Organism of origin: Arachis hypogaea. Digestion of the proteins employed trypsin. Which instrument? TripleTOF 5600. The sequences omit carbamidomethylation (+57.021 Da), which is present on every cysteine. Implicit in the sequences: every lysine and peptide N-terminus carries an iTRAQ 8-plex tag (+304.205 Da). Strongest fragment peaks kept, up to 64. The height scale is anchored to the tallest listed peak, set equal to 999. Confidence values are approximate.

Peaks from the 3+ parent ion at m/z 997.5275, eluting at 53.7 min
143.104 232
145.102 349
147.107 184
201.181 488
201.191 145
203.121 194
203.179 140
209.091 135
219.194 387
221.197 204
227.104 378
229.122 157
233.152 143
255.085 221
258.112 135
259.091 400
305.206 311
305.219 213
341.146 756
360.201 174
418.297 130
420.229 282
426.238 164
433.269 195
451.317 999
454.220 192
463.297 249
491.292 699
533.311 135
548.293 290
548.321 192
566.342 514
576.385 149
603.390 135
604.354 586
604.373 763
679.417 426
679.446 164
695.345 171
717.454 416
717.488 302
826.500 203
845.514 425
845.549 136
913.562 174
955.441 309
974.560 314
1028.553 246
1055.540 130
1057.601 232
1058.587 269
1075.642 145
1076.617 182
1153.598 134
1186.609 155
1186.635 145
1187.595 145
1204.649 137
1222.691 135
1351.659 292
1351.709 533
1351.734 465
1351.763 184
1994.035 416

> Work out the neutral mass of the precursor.
By the relation M = (m/z − 1.00728) × 3, M is 2989.561 Da.

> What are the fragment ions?
451.317: y(1) +K; 566.342: y(2) +D; 679.417: y(3) +L; 826.500: y(4) +F; 1028.553: y(6) +DS; 1186.635: y(8) +GT; 491.292: b(1) +W; 604.373: b(2) +L; 717.454: b(3) +L; 845.514: b(4) +Q; 974.560: b(5) +E; 1222.691: b(7) +TF; 1351.709: b(8) +E; 1057.601: b(6)-H2O; 1058.587: b(6)-NH3; 1204.649: b(7)-H2O; 463.297: a(1); 576.385: a(2); 341.146: internal PEN

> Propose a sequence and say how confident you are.
WLLQETFEPENLGTDSFLDK (99%)

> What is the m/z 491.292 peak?
The signal at m/z 491.292 is annotated b(1): the first residue (W), charge 1+.

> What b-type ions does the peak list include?
b1, b2, b3, b4, b5, b7 and b8.